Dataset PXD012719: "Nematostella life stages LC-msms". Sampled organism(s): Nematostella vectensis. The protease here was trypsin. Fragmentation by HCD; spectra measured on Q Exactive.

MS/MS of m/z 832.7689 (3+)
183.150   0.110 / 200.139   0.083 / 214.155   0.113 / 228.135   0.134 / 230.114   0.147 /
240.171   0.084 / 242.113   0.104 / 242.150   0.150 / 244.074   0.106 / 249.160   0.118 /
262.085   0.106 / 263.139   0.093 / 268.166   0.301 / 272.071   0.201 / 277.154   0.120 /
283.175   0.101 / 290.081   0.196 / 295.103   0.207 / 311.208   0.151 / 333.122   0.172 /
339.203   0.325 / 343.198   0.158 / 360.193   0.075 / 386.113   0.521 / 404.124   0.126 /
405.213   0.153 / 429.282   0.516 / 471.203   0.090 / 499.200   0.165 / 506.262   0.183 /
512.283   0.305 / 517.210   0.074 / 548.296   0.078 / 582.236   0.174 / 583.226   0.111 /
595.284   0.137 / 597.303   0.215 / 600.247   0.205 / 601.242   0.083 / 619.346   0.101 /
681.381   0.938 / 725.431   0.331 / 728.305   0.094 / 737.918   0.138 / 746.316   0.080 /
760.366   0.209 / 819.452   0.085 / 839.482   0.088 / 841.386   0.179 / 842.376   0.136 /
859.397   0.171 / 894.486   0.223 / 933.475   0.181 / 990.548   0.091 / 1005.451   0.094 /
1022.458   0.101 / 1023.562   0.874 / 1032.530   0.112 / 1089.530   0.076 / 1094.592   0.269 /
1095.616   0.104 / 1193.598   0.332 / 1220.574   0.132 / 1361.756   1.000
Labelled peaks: 200.139 [int NL-CO] | 214.155 [int QI-CO] | 228.135 [int NL] | 230.114 [int TQ] | 242.150 [int QI] | 249.160 [int IY-CO] | 262.085 [a2] | 268.166 [int IPG] | 272.071 [b2-H2O] | 277.154 [int IY] | 283.175 [int PGK] | 290.081 [b2] | 339.203 [int PGLA] | 343.198 [int LTQ] | 386.113 [b3-H2O] | 404.124 [b3] | 405.213 [int QIY] | 429.282 [y4] | 499.200 [b4-H2O] | 506.262 [int TQIY] | 512.283 [y10++] | 517.210 [b4] | 595.284 [int PSNPAQ] | 600.247 [b5-H2O] | 681.381 [y14++] | 725.431 [y7] | 728.305 [b6-H2O] | 737.918 [y15++] | 746.316 [b6] | 819.452 [y16++] | 839.482 [y8] | 841.386 [b7-H2O] | 842.376 [b7-NH3] | 859.397 [b7] | 990.548 [y19++] | 1022.458 [b8] | 1023.562 [y10] | 1094.592 [y11] | 1361.756 [y14]
Match: EC[+57.0215]NLTQIYIPGLAPSNPAQPGKK - 99%
Modified residues: carbamidomethylation on C2
Chemical formula: C110H178N30O34S
Matched intensity: 73%
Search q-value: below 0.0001
Measured neutral mass: 2495.285 Da
Order not fixed by the main ion series: E1-C2, T5-Q6, P10-L12, P14-S15, P17-Q19, P20-K23